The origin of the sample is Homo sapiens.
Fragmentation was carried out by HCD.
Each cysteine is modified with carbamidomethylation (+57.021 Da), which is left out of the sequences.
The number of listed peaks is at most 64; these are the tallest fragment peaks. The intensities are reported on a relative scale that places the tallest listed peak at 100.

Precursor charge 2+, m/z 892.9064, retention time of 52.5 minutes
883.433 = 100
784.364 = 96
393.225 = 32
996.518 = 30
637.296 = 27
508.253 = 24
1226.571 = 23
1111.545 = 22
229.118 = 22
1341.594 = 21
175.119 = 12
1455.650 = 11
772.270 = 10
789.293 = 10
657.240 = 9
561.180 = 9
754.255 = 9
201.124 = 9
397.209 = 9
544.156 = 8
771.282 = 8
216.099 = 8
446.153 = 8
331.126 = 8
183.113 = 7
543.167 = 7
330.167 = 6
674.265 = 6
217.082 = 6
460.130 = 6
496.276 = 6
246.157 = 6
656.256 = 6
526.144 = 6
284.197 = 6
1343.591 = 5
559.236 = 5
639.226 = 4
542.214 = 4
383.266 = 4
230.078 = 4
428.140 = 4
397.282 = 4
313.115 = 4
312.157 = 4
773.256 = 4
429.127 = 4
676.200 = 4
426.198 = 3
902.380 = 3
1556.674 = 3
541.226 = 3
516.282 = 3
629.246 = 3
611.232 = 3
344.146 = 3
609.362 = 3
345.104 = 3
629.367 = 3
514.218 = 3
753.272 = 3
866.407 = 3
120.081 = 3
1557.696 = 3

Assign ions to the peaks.
175.119	y1
246.157	y2
393.225	y3
508.253	y4
637.296	y5
784.364	y6
883.433	y7
996.518	y8
1111.545	y9
1226.571	y10
1341.594	y11
1455.650	y12
229.118	b2
330.167	b3
559.236	b5
674.265	b6
789.293	b7
902.380	b8
866.407	y7-NH3
312.157	b3-H2O
426.198	b4-H2O
541.226	b5-H2O
542.214	b5-NH3
656.256	b6-H2O
657.240	b6-NH3
771.282	b7-H2O
772.270	b7-NH3
201.124	a2
216.099	int(TN)
217.082	int(DT)
230.078	int(ND)
313.115	int(DTN-H2O)
331.126	int(DTN)
344.146	int(DDI)
345.104	int(NDD)
446.153	int(DTND)
460.130	int(NDDD)
120.081	Imm-F

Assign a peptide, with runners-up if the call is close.
  LDTNDDDIVFEDFAR - confident, 99%

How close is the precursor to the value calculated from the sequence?
Against the calculated m/z of 892.9023, the error is +4.6 ppm.